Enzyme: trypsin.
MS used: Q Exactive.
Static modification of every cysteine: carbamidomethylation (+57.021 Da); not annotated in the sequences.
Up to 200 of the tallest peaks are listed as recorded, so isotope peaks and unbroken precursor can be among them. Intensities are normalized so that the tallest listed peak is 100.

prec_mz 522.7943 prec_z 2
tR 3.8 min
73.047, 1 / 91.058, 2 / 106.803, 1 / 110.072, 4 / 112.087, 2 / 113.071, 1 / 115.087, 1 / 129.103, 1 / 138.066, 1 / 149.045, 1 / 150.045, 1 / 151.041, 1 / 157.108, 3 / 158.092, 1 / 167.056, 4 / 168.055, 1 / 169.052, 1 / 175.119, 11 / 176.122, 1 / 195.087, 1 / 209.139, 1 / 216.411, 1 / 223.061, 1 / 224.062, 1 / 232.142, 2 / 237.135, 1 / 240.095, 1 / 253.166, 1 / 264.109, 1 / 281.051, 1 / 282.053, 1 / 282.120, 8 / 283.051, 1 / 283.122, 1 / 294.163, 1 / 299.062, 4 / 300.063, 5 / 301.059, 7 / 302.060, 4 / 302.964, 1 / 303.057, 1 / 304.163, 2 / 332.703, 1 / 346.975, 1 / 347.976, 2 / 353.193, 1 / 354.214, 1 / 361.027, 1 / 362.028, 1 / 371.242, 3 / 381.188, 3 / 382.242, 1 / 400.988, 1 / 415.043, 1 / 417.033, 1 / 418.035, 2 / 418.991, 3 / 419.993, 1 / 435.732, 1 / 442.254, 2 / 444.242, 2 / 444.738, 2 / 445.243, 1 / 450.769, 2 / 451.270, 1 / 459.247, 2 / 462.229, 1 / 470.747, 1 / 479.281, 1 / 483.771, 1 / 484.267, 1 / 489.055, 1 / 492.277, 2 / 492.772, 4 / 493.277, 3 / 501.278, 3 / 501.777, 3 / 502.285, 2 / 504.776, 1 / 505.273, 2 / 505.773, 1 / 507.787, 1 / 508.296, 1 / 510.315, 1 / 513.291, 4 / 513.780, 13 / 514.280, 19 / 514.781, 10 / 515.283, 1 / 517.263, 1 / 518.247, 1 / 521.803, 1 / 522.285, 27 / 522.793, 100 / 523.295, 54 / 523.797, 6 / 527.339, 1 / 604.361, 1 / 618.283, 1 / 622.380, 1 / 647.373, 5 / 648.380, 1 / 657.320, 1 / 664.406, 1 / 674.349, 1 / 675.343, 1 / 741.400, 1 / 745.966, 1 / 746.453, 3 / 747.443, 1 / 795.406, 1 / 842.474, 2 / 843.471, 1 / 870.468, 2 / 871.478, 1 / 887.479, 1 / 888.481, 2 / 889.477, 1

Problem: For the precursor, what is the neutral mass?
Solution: 1043.574 Da, where the mass equals 2 times (m/z − 1.00728).

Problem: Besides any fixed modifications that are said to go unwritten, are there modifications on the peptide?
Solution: Modifications to report: none.

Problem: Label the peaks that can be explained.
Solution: 175.119 = y1, 371.242 = y3, 527.339 = y4, 664.406 = y5, 332.703 = y5^2, 382.242 = y6^2, 450.769 = y7^2, 479.281 = y8^2, 282.120 = b3, 381.188 = b4, 518.247 = b5, 674.349 = b6, 870.468 = b8, 435.732 = b8^2, 157.108 = y1-H2O, 158.092 = y1-NH3, 354.214 = y3-NH3, 510.315 = y4-NH3, 647.373 = y5-NH3, 746.453 = y6-NH3, 442.254 = y7-NH3^2, 264.109 = b3-H2O, 657.320 = b6-NH3, 353.193 = a4, 842.474 = a8, 513.780 = precursor-H2O^2, 514.280 = precursor-NH3^2, 522.793 = precursor^2, 195.087 = GH internal, 209.139 = HV-CO internal, 237.135 = HV internal, 110.072 = immonium H, 112.087 = immonium R-NH3, 176.122 = y1 isotope, 283.122 = b3 isotope, 451.270 = y7^2 isotope, 514.781 = precursor-NH3^2 isotope, 515.283 = precursor-NH3^2 2nd isotope, 523.295 = precursor^2 isotope, 523.797 = precursor^2 2nd isotope, 648.380 = y5-NH3 isotope, 843.471 = a8 isotope, 871.478 = b8 isotope

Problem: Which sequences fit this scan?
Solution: SGHVHRPVR
ID confidence: 0.99

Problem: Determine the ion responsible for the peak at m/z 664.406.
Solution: The peak at m/z 664.406 is y5: the last 5 residues (HRPVR), charge 1+.

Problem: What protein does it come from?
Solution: Magnesium chelatase (FRAAL6214, Q0RCI7), residues 7 to 15.